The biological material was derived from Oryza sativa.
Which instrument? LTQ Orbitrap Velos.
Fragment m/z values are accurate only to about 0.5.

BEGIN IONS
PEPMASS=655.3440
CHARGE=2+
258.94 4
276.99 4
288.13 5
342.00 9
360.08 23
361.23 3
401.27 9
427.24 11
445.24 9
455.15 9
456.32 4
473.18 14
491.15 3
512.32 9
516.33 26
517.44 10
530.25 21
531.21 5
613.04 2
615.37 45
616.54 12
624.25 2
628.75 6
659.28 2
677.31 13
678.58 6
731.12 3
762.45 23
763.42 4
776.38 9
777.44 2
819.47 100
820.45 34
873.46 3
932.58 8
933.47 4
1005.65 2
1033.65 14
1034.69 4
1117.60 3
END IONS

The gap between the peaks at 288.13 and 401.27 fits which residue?
The spacing comes out at 113.14. That corresponds to leucine or isoleucine (L/I), residue mass 113.08.

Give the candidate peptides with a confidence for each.
EM(ox)TLGFVDLLR, near certain

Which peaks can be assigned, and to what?
819.47 = y7 | 615.37 = y5 | 820.45 = y7+i | 516.33 = y4 | 762.45 = y6 | 360.08 = b3-H2O | 530.25 = b5-H2O | 473.18 = b4-H2O | 1033.65 = y9 | 677.31 = b6-H2O | 616.54 = y5+i | 776.38 = b7-H2O | 401.27 = y3 | 932.58 = y8 | 288.13 = y2 | 763.42 = y6+i | 1034.69 = y9+i | 933.47 = y8+i | 258.94 = b2-H2O | 276.99 = b2 | 361.23 = b3-H2O+i | 1117.60 = b10-H2O | 491.15 = b4 | 777.44 = b7-H2O+i

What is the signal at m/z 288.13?
m/z 288.13 is assigned as y2, that is, the last 2 residues (LR), charge 1+.

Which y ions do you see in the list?
y2, y3, y4, y5, y6, y7, y8 and y9.

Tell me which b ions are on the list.
b2 and b4.

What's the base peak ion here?
The peak at m/z 819.47 is the ion y7, which here means the last 7 residues (GFVDLLR), charge 1+.